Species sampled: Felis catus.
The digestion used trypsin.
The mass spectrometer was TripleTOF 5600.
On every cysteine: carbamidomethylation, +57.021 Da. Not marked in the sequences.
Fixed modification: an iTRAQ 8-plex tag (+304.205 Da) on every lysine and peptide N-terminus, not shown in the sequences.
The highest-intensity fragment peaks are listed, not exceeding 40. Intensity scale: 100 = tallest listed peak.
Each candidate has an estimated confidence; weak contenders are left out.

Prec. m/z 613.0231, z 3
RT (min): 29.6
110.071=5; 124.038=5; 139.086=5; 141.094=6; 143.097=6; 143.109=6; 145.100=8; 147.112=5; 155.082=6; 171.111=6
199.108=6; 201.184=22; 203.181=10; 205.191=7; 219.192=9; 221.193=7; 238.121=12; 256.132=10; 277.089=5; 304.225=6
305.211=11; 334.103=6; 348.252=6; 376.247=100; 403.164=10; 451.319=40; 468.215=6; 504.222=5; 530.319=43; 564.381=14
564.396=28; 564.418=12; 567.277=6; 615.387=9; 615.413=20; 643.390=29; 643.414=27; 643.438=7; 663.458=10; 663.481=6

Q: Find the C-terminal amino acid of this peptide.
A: Lysine, i.e. K.

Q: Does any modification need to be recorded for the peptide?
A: Reportable modification: yes; oxidation on M8.

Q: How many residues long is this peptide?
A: 12 residues.

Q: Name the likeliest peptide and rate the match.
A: APGIPTGM(+15.99)EVLK
Estimated probability: 99%

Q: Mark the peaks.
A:
* 376.247 = b1
* 530.319 = b3
* 451.319 = y1
* 564.396 = y2
* 643.414 = b4
* 615.413 = a4
* 305.211 = intact tag
* 403.164 = int. PTGM(+15.99)
* 155.082 = int. PG
* 171.111 = int. GI
* 663.481 = y3
* 199.108 = int. PT
* 348.252 = a1

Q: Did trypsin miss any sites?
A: There are none.